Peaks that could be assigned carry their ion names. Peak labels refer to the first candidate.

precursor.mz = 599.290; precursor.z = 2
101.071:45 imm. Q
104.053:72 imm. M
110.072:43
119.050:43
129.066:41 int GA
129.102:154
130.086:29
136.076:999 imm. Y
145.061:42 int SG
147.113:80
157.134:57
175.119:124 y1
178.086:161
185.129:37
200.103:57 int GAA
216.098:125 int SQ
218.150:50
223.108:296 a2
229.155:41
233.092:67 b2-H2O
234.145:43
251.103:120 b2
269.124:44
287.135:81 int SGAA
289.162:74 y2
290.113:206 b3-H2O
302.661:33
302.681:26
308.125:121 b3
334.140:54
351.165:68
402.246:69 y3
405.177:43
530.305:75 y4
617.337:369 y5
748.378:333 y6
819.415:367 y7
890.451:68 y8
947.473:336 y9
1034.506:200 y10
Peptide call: YSGAAMSQINR 99%
Modifications: none
Elemental formula: C49H80N16O17S
Cleavages seen: 10 of 10
Residues the ladder does not order: none

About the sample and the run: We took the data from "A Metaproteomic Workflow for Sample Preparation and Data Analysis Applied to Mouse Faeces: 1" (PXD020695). The sample: organism: mouse gut metagenome; material: faeces. Proteolysis was carried out with trypsin. Instrument: Q Exactive HF, HCD.